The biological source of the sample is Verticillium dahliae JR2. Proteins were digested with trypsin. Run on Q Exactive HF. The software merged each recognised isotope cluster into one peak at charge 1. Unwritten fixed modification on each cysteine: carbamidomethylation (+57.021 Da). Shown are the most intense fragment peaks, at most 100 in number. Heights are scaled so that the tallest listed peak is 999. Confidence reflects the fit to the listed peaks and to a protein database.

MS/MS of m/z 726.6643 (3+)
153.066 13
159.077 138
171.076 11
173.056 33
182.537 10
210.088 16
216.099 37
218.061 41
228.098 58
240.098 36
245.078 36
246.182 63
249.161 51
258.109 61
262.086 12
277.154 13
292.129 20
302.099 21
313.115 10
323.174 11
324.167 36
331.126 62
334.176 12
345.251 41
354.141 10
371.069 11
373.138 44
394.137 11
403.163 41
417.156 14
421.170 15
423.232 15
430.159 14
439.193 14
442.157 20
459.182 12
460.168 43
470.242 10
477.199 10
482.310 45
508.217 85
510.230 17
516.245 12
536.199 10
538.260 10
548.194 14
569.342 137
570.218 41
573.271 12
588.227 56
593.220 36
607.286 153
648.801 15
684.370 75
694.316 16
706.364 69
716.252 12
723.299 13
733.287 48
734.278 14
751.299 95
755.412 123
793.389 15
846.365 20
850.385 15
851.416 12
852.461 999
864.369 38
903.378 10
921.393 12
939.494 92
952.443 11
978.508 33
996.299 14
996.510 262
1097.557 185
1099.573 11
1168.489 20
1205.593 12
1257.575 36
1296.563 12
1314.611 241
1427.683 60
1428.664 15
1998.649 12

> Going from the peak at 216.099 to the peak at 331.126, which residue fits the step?
A residue mass of 115.027, that of aspartate (D), matches the observed gap of 115.027.

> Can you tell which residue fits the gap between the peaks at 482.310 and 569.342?
Difference 87.032, in line with serine (S) (residue mass 87.032).

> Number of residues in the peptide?
Residues: 21.

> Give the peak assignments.
852.461 -> y8, 996.510 -> y10, 1314.611 -> y13, 1097.557 -> y11, 607.286 -> PADSHV internal, 159.077 -> b2, 569.342 -> y5, 755.412 -> y7, 751.299 -> b7, 939.494 -> y9, 508.217 -> PADSH internal, 684.370 -> y6, 246.182 -> y2, 331.126 -> b4, 258.109 -> EQ internal, 1427.683 -> y14, 588.227 -> b6, 249.161 -> YL-CO internal, 733.287 -> b7-H2O, 482.310 -> y4, 373.138 -> DEQ internal, 460.168 -> b5, 403.163 -> EQY-H2O internal, 218.061 -> GC internal, 345.251 -> y3, 570.218 -> b6-H2O, 864.369 -> b8, 216.099 -> b3, 245.078 -> DE internal, 240.098 -> EQ-H2O internal, 324.167 -> SHV internal, 173.056 -> GD internal, 978.508 -> y10-H2O, 302.099 -> GDE internal, 846.365 -> b8-H2O, 292.129 -> QY internal, 442.157 -> b5-H2O, 421.170 -> EQY internal, 648.801 -> y13-H2O^2, 439.193 -> DSHV internal, 430.159 -> GDEQ internal, 277.154 -> YL internal, 723.299 -> a7, 262.086 -> CT internal, 334.176 -> y6-NH3^2, 921.393 -> b9, 903.378 -> b9-H2O, 313.115 -> b4-H2O, 536.199 -> DEQY internal

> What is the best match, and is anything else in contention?
SAGDEQYLGCTGSPADSHVVK
Reliability: almost certain

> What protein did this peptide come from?
Cytochrome c oxidase subunit 4, mitochondrial (BJF96_g7394, A0A2J8BXA2), residues 117 to 137.

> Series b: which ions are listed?
b2, b3, b4, b5, b6, b7, b8 and b9.